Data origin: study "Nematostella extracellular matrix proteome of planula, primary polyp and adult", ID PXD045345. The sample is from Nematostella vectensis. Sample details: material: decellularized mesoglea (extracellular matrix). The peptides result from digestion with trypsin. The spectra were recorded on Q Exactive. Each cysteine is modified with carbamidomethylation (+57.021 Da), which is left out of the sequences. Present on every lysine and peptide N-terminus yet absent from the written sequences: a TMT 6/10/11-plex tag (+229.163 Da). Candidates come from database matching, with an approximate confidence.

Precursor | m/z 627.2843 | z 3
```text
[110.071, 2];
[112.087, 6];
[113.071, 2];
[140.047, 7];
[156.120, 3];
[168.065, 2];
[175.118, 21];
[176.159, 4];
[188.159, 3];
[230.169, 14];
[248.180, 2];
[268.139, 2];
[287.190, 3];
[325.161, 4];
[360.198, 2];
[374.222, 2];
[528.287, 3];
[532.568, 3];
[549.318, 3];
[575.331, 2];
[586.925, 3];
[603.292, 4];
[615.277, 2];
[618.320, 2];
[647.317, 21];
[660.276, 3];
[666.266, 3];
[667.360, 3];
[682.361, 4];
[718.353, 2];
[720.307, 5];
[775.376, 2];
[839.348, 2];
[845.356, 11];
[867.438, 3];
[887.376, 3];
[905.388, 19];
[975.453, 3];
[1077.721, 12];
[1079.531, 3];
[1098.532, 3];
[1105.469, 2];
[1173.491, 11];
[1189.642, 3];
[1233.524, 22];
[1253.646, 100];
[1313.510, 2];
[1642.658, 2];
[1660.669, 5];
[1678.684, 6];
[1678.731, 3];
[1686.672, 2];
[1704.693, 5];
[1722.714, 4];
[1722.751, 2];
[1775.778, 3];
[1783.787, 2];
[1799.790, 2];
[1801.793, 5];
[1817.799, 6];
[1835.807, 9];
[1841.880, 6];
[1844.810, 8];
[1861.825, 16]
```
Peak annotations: Imm-R-NH3 (112.087), y1 (175.118), cleaved tag (230.169), b1 (287.190), y3 (360.198), b2 (374.222), y5 (528.287), b5 (647.317), y14-NH3²⁺ (666.266), y7 (682.361), b6 (718.353), b7 (775.376), y9 (867.438), y11 (1105.469), y13 (1233.524)
Likeliest peptide: GSTGDAGAEGQPGPAGQR plus a calcium ion in place of two protons (+37.947 Da), site not determined (probable)